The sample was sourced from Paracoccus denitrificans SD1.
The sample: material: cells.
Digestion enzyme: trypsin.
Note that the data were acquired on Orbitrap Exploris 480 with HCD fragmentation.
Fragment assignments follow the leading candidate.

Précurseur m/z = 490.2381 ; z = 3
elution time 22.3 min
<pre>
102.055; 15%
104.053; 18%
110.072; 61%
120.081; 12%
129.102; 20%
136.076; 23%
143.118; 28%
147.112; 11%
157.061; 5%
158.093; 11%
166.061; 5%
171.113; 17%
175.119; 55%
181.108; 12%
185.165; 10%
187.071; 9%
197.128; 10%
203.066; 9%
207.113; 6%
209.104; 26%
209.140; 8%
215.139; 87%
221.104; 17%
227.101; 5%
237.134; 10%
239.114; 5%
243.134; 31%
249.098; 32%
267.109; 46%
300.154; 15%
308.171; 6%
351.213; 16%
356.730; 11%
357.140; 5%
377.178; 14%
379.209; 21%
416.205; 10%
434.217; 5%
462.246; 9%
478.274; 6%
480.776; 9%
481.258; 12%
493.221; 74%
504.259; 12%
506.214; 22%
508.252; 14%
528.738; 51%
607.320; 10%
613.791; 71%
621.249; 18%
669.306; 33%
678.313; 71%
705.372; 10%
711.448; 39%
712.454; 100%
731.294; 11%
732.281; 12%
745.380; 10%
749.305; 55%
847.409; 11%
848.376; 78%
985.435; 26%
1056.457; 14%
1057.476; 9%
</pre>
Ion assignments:
102.055,E immonium
110.072,H immonium
143.118,internal GI-CO
158.093,y1-NH3
171.113,internal GI
175.119,y1
181.108,internal AH-CO
187.071,internal EG
203.066,internal SD
209.104,internal AH
209.140,internal HV-CO
215.139,a2
237.134,internal HV
243.134,b2
300.154,b3
308.171,internal AHV
377.178,y3
379.209,internal GIAH
493.221,y8^2
528.738,y9^2
613.791,y11^2
621.249,y5
669.306,y12-H2O^2
678.313,y12^2
731.294,y6-H2O
732.281,y6-NH3
749.305,y6
848.376,y7
985.435,y8
Best candidate: IEGIAHVQDESDR (prob. 99%)
Chemical formula: C60H97N19O24
Bonds covered: 10 of 12
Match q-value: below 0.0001
Species: Paracoccus denitrificans
Neutral mass: 1467.692 Da
Order taken from the database: D9-E10, S11-D12